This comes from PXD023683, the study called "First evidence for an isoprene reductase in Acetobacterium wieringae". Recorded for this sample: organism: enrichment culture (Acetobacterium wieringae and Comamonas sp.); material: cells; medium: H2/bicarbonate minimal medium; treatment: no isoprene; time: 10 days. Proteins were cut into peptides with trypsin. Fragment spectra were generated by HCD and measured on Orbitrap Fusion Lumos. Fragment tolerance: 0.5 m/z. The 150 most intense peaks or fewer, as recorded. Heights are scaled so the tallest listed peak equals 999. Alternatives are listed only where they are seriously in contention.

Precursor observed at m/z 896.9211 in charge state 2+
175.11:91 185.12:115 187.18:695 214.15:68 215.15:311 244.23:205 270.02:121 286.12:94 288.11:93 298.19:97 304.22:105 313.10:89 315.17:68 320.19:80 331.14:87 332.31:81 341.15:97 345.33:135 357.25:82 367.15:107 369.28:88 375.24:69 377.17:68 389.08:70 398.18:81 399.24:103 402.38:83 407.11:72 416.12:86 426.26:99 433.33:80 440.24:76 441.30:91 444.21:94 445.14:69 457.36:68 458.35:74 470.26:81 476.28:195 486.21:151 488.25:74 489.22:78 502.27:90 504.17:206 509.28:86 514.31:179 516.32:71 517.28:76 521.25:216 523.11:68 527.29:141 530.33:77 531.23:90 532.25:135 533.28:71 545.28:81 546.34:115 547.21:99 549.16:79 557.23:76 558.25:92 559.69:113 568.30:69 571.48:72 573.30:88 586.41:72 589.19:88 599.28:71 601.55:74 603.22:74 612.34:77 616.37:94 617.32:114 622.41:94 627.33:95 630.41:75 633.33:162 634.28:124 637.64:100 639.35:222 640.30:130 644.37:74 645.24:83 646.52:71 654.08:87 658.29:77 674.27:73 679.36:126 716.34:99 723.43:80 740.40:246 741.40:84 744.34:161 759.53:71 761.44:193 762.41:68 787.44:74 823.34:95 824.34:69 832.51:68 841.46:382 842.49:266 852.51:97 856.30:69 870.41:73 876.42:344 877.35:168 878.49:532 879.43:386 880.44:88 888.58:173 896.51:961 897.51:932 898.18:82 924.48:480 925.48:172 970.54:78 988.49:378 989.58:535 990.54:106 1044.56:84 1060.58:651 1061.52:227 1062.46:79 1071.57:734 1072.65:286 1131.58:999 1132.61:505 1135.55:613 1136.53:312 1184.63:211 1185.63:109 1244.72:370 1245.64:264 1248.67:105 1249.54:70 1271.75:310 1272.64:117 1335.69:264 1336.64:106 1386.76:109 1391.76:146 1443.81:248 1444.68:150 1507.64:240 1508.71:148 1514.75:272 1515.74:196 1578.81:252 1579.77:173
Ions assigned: 175.11 (y1 +R) | 304.22 (y2 +E) | 375.24 (y3 +A) | 476.28 (y4 +T) | 639.35 (y5 +Y) | 740.40 (y6 +T) | 841.46 (y7 +T) | 988.49 (y8 +M(+15.99)) | 1135.55 (y9 +F) | 568.30 (y9²⁺) | 1248.67 (y10 +L) | 1335.69 (y11 +S) | 1507.64 (y13 +GD) | 1578.81 (y14 +A) | 215.15 (b2 +TL) | 545.28 (b6) | 658.29 (b7 +L) | 357.25 (y3-H2O) | 970.54 (y8-H2O) | 440.24 (b5-H2O) | 527.29 (b6-H2O) | 787.44 (b8-H2O) | 187.18 (a2) | 315.17 (a4) | 517.28 (a6) | 630.41 (a7) | 286.12 (b3 or y2-H2O) | 741.40 (y6+i) | 842.49 (y7+i) | 1136.53 (y9+i) | 1249.54 (y10+i) | 1336.64 (y11+i) | 1508.71 (y13+i) | 1579.77 (y14+i)
Proposed peptide: TLAGDSLFM(+15.99)TTYTAER - 99%
Modified residues: oxidation on M9 | Precursor error: -4.1 ppm | Share of listed intensity explained: 25% | Bonds covered: 13 of 15 | Residues the ladder does not order: T1-L2, G4-D5